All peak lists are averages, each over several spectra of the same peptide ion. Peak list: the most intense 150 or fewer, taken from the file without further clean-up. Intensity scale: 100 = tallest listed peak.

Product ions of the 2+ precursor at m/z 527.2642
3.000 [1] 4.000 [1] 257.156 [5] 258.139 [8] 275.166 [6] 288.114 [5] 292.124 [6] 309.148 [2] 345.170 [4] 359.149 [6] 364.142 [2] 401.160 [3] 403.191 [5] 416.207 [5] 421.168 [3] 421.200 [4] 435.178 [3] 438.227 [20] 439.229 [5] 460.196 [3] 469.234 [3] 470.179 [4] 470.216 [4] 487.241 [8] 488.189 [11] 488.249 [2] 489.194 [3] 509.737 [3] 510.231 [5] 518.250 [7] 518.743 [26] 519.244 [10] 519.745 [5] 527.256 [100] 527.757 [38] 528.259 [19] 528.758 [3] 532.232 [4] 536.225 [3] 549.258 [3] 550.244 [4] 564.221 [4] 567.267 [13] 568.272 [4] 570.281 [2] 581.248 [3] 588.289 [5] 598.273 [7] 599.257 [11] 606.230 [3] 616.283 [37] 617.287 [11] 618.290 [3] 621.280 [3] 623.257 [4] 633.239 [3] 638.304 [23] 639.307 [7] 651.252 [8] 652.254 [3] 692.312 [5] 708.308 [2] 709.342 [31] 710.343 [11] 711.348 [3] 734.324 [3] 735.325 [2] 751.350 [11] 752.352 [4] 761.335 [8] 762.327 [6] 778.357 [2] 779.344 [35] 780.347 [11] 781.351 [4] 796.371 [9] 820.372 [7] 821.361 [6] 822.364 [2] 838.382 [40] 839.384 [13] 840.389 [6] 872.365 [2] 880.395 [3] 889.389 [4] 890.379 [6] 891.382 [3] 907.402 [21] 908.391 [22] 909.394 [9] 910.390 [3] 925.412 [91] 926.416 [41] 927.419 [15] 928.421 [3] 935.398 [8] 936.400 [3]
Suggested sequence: KSEAAEYQK
Match confidence: high, 99%
Formula: C45H72N12O17 | Monoisotopic mass: 1052.5138 Da | Bonds covered: 8 of 8
Peaks accounted for:
ion	m/z
y2	275.166
y3	438.227
y4	567.267
y5	638.304
y6	709.342
y7	838.382
y8	925.412
b3	345.170
b4	416.207
b5	487.241
b6	616.283
b7	779.344
b8	907.402
y2-H2O	257.156
y2-NH3	258.139
y3-NH3	421.200
y4-H2O	549.258
y4-NH3	550.244
y5-NH3	621.280
y6-NH3	692.312
y7-H2O	820.372
y7-NH3	821.361
y8-NH3	908.391
b5-H2O	469.234
b5-NH3	470.216
b6-H2O	598.273
b6-NH3	599.257
b7-H2O	761.335
b7-NH3	762.327
b8-H2O	889.389
b8-NH3	890.379
a6	588.289
a7	751.350
prec-H2O++	518.250
prec-NH3++	518.743
prec++	527.256
int SEA	288.114
int YQ	292.124
int SEAA	359.149
int AEY	364.142
int EAAE	401.160
int EYQ	421.168
int AAEY	435.178
y3 isotope	439.229
b5 isotope	488.249
prec-NH3++ isotope	519.244
prec-NH3++ 2nd isotope	519.745
prec++ isotope	527.757
prec++ 2nd isotope	528.259
prec++ 3rd isotope	528.758
y4 isotope	568.272
b6 isotope	617.287
b6 2nd isotope	618.290
y5 isotope	639.307
y6 isotope	710.343
y6 2nd isotope	711.348
a7 isotope	752.352
b7 isotope	780.347
b7 2nd isotope	781.351
y7-NH3 isotope	822.364
y7 isotope	839.384
y7 2nd isotope	840.389
b8-NH3 isotope	891.382
y8-NH3 isotope	909.394
y8-NH3 2nd isotope	910.390
y8 isotope	926.416
y8 2nd isotope	927.419
y8 3rd isotope	928.421

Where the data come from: In terms of species, the sample is from Zea mays. The spectra were recorded with CID fragmentation.